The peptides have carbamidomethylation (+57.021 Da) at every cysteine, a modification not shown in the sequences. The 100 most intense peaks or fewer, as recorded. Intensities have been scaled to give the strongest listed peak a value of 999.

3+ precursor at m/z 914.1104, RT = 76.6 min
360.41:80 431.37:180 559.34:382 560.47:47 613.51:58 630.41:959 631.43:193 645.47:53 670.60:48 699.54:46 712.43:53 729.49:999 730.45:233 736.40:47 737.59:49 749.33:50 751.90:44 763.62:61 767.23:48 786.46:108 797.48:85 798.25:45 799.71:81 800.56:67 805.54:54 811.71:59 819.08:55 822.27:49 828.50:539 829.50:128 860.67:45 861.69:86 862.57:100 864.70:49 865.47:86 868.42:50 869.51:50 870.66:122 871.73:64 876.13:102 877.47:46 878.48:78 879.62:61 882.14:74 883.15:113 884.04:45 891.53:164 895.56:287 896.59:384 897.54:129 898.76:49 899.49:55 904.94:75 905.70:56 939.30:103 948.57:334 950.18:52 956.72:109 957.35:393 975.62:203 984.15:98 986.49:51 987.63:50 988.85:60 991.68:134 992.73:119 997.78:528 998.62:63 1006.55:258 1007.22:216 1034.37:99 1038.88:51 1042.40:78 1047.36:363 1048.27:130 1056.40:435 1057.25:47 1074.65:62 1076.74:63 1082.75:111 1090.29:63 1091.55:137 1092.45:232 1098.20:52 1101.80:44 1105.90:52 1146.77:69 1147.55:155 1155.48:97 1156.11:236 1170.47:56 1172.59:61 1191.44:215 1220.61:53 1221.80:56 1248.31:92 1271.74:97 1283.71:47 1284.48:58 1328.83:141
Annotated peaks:
360.41 → y3 +NAR
431.37 → y4 +A
559.34 → y5 +Q
630.41 → y6 +A
729.49 → y7 +V
828.50 → y8 +V
991.68 → y9 +Y
1220.61 → y11 +DN
797.48 → y14 2+ +DEE
699.54 → b6
862.57 → b7 +Y
975.62 → b8 +L
1076.74 → b9 +T
957.35 → b16 2+
1006.55 → b17 2+ +V
1056.40 → b18 2+ +V
1091.55 → b19 2+ +A
1155.48 → b20 2+ +Q
1191.44 → b21 2+ +A
1248.31 → b22 2+ +N
1283.71 → b23 2+ +A
712.43 → y7-NH3
997.78 → b17-H2O 2+
1082.75 → b19-H2O 2+
560.47 → y5 13C
631.43 → y6 13C
730.45 → y7 13C
829.50 → y8 13C
Possible sequences:
#1 VTNRIDYLTADEEDNYVVAQANAR (prob. 0.99)
Calculated mass: 2739.3100 Da
Explained intensity: 50%
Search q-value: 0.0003
Source protein: DNA-directed RNA polymerase subunit beta (rpoB, A0A7W0BZG7)
Species: Thermaerobacillus caldiproteolyticus
Measured neutral mass: 2739.309 Da
Order not fixed by the main ion series: V1-D6, D11-E13, D14-N15

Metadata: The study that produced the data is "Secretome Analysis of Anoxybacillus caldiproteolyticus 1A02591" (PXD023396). The sample under study is from Thermaerobacillus caldiproteolyticus. Secreted proteases of a thermophilic deep-sea hydrothermal vent bacterium were surveyed to understand its role in organic nitrogen degradation. The strain was grown in casein medium and the culture supernatant proteome was analysed in a single run. Conditions of this sample: strain: 1A02591; material: culture supernatant (secretome); medium: casein medium (0.3% casein, 0.2% yeast extract, artificial seawater, pH 7.5); time: 12 h growth at 55°C; extract: TCA/acetone precipitated proteins, trypsin digest; genome: JAEILW000000000. The proteins were cleaved with trypsin. Measured on LTQ Orbitrap Elite (CID). Fragments were measured at unit resolution, so match them within 0.5 m/z.